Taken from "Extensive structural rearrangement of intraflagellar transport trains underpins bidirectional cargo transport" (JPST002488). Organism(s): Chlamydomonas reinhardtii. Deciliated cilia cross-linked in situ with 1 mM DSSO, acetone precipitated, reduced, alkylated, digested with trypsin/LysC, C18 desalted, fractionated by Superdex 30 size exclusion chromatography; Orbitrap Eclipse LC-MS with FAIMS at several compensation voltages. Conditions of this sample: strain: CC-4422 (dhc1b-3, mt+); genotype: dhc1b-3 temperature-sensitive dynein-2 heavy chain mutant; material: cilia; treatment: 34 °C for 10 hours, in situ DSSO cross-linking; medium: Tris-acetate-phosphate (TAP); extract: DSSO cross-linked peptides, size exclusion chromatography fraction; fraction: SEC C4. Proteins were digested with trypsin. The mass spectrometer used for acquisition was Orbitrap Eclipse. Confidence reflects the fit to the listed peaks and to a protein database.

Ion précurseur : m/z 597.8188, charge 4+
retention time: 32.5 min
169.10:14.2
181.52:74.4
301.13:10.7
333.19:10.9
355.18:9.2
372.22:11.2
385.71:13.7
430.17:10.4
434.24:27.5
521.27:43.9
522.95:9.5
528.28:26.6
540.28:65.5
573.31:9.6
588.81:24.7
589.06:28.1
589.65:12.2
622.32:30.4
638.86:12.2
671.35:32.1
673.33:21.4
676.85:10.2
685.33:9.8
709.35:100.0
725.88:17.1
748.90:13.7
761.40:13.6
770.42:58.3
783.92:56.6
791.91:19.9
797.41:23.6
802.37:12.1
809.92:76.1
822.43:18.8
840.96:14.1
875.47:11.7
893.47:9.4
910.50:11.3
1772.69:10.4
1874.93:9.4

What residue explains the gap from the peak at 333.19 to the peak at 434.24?
The gap amounts to 101.05; the matching residue is threonine (T) at residue mass 101.05.

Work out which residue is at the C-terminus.
The residue is arginine (R).

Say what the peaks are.
ion	m/z
y3+	333.19
y4+	434.24
y5+	521.27
y6+	622.32
y7+	709.35
y7++	355.18
y8+	822.43
y9+	893.47
y14++	725.88
y15++	761.40
y16++	809.92
y16+++	540.28
y17+++	573.31
b5+	671.35
b6+	770.42
b6++	385.71
b14++	783.92
b14+++	522.95
b16+++	589.65
int PA	169.10
int NW	301.13
int NWE	430.17

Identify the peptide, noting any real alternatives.
LKNWEVPAVDKSQAISTSTGTR (confident)

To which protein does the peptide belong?
Protein Flattop homolog (CFAP126, A8IVJ1), residues 19 to 40.

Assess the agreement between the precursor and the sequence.
Error in ppm: +0.7 (calculated m/z 597.8184).

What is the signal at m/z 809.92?
Identity of m/z 809.92: y16++ - the last 16 residues (PAVDKSQAISTSTGTR), charge 2+.

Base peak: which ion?
It is y7+ at m/z 709.35: the last 7 residues (STSTGTR), charge 1+.